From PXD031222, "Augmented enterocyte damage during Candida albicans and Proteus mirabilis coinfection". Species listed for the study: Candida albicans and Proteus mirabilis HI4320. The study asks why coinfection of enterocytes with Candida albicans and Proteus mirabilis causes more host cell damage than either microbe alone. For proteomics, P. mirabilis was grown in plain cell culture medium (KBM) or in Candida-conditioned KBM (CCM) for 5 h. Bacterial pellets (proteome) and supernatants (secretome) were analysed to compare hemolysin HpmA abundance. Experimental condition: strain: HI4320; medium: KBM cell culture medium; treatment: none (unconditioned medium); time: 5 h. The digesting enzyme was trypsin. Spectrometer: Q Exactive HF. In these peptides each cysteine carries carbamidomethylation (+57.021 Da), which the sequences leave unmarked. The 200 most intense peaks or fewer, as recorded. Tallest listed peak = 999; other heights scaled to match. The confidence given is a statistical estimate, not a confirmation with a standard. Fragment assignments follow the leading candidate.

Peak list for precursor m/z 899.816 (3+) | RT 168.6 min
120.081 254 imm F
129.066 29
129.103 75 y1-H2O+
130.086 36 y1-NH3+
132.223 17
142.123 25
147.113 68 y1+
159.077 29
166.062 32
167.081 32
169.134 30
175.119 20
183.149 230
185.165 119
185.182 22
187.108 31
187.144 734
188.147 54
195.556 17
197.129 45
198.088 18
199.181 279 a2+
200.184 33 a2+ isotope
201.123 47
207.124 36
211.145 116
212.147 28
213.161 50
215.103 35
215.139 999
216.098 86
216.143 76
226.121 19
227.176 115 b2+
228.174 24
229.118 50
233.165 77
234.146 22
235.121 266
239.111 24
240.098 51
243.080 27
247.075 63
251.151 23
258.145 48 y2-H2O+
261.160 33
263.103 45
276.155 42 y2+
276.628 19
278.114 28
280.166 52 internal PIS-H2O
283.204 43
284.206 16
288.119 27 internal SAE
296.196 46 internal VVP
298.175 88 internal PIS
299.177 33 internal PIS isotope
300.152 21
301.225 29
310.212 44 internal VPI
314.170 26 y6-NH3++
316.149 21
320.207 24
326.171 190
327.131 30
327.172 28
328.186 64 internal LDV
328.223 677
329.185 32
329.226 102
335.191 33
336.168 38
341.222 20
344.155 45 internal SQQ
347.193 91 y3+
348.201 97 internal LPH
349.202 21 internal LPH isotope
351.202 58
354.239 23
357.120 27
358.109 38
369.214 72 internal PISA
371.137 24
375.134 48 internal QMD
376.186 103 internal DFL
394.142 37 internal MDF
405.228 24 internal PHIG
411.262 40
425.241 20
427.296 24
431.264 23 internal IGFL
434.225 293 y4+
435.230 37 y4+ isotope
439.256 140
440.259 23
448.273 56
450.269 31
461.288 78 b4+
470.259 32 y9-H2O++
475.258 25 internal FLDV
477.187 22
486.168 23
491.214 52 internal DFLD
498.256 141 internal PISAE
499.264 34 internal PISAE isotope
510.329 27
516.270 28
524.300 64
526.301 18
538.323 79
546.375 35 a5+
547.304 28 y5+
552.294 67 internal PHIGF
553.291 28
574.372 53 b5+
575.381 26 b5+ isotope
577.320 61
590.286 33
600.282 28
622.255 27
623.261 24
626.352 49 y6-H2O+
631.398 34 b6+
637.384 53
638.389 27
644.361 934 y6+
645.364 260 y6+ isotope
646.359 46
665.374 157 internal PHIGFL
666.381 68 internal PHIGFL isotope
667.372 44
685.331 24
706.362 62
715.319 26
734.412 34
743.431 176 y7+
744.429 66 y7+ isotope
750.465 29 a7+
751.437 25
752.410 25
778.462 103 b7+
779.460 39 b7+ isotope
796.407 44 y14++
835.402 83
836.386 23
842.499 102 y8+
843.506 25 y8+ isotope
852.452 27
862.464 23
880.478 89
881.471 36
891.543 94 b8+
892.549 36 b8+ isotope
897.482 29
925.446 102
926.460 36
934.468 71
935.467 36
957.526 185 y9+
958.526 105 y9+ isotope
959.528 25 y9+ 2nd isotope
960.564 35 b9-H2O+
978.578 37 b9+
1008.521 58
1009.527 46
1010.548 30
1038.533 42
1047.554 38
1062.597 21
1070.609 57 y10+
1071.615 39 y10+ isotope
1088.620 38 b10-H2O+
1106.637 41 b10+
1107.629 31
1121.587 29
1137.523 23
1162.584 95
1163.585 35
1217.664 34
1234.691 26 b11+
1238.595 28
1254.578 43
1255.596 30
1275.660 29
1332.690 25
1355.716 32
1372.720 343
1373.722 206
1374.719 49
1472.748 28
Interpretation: LLPHIGFLSQQMDFLDVVPISAEK (prob. 0.99)
Modified residues: none | Formula: C125H197N29O35S | Cleavages seen: 19 of 23 | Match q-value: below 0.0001 | Protein match: GTPase Era (era, B4F046) | Location: 135-158 | Precursor neutral mass: 2696.426 Da | Order not shown by the fragments: P3-H4, M12-F14
Another precursor seems to contribute: TILVPIDIVEEELTSK [z=2] - b2+ at 215.14, y2+ at 234.15, b3+ at 328.22, y3+ at 335.19, y5+ at 577.32, y6+ at 706.36, y7+ at 835.40, y8+ at 934.47, y9+ at 1047.55, y10+ at 1162.58, y12+ at 1372.72